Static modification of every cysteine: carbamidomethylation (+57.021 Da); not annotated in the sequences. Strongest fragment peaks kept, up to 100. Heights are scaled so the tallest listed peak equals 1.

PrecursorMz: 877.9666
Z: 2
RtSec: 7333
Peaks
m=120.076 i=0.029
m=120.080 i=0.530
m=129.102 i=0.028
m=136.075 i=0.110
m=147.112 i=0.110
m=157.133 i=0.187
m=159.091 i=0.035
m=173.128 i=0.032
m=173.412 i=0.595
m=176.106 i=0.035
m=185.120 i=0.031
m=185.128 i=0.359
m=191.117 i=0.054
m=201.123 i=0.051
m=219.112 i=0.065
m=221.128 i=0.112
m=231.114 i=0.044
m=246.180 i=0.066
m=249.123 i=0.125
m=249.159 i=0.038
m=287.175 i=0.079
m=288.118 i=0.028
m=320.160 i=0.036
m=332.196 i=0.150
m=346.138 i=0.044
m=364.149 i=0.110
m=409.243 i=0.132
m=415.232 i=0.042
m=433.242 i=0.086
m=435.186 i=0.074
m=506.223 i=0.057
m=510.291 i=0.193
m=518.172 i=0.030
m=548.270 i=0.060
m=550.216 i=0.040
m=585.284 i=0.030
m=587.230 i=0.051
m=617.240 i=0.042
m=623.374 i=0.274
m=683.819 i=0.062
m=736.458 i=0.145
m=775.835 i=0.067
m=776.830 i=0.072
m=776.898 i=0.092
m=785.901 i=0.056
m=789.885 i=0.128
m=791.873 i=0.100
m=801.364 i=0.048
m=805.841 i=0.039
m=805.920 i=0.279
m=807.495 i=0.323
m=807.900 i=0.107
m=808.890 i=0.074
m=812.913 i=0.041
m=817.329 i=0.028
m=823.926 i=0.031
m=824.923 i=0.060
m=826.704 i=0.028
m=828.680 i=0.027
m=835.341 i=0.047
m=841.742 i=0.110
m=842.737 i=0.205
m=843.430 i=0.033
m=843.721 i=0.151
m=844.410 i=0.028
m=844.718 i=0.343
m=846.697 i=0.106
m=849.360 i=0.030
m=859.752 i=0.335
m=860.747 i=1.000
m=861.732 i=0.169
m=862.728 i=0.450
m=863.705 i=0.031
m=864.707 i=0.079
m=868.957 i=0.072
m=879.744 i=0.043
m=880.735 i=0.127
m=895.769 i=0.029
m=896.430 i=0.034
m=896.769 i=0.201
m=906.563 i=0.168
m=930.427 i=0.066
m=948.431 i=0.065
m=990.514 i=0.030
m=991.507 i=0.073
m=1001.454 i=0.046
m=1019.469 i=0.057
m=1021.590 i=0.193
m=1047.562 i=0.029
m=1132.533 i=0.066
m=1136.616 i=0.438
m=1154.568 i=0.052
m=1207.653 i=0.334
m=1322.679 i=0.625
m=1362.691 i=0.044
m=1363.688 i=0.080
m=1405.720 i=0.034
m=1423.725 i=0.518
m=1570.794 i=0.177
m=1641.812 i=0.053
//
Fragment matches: 147.112 -> y1; 246.180 -> y2; 409.243 -> y3; 510.291 -> y4; 623.374 -> y5; 736.458 -> y6; 807.495 -> y7; 906.563 -> y8; 1021.590 -> y9; 1136.616 -> y10; 1207.653 -> y11; 1322.679 -> y12; 1423.725 -> y13; 1570.794 -> y14; 785.901 -> y14^2+; 185.128 -> b2; 332.196 -> b3; 433.242 -> b4; 548.270 -> b5; 849.360 -> b8; 948.431 -> b9; 1019.469 -> b10; 129.102 -> y1-H2O; 1405.720 -> y13-H2O; 776.898 -> y14-H2O^2+; 812.913 -> y15-NH3^2+; 415.232 -> b4-H2O; 1001.454 -> b10-H2O; 157.133 -> a2; 868.957 -> precursor-H2O^2+; 191.117 -> internal AF-CO; 219.112 -> internal AF; 221.128 -> internal FT-CO; 231.114 -> internal FT-H2O; 249.123 -> internal FT; 288.118 -> internal TDA; 320.160 -> internal AFT; 346.138 -> internal FTD-H2O; 364.149 -> internal FTD; 435.186 -> internal AFTD; 120.080 -> immonium F; 136.075 -> immonium Y
Best match: IAFTDADDVAILTYVK
Reliability: 99%
Modifications: none | Formula: C81H127N17O26 | Theoretical neutral mass: 1753.9138 Da | Matched intensity: 50% | Backbone bonds with an ion: 14 of 15 | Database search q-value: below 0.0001 | Source protein: Telomeric repeat-binding factor 2-interacting protein 1 (TERF2IP, Q9NYB0) | Position in protein: 134-149 | Residues whose order the peaks leave open: I1-A2

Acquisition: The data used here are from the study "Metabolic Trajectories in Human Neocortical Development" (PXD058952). organism=Homo sapiens. The proteins had been digested by trypsin. The peptide ions were fragmented by HCD; the mass spectrometer was Orbitrap Fusion.